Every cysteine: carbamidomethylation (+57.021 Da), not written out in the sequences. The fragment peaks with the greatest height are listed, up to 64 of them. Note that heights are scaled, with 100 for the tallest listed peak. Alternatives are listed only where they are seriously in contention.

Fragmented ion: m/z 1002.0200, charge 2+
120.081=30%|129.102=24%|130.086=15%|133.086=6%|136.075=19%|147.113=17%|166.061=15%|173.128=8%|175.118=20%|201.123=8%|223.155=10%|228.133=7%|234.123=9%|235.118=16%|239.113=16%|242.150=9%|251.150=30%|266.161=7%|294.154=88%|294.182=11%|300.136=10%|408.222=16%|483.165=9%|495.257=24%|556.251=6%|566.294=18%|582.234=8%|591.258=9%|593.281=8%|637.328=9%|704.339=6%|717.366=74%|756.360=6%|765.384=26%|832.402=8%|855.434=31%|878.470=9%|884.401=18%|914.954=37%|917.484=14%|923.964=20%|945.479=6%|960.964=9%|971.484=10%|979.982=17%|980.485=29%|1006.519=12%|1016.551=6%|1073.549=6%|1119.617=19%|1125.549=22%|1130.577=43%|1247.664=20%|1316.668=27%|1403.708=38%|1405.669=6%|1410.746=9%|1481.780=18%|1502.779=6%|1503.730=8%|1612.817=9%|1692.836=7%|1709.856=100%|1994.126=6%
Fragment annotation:
| m/z | ion |
|---|---|
| 120.081 | immonium F |
| 129.102 | a1 |
| 130.086 | y1-17 |
| 136.075 | immonium Y |
| 147.113 | y1 |
| 235.118 | internal-HP |
| 242.150 | internal-QL |
| 266.161 | a2 |
| 294.154 | b2 |
| 294.182 | y2 |
| 300.136 | internal-PMA |
| 408.222 | y3 |
| 495.257 | y4 |
| 566.294 | y5 |
| 591.258 | internal-PMAYQ |
| 593.281 | b5 |
| 637.328 | y6 |
| 704.339 | internal-PMAYQL |
| 756.360 | b6 |
| 765.384 | y7 |
| 855.434 | b15^2+ |
| 878.470 | y8 |
| 884.401 | b7 |
| 914.954 | y16-18^2+ |
| 923.964 | y16^2+ |
| 980.485 | b8-17 |
| 1006.519 | y9 |
| 1119.617 | y10 |
| 1125.549 | b9 |
| 1247.664 | y11 |
| 1410.746 | y12 |
| 1481.780 | y13 |
| 1612.817 | y14 |
| 1692.836 | b15-17 |
| 1709.856 | b15 |
Sequence: [Carbamyl]-IHPMAYQLQLQAASNFK [0.90]
Modifications: carbamylation on the N-terminus
Formula: C90H139N25O25S
Calculated mass: 2002.0095 Da
Cleavages seen: 16 of 16
Taxon: Homo sapiens
Residues the ladder does not order: none

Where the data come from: In terms of species, the sample is from Homo sapiens. Sample details: run type: fraction series; strain: HEK293; material: cells; dose: 1 mg peptide; fraction: 06. The proteins were cleaved with trypsin. The technique used to fragment the peptides was HCD.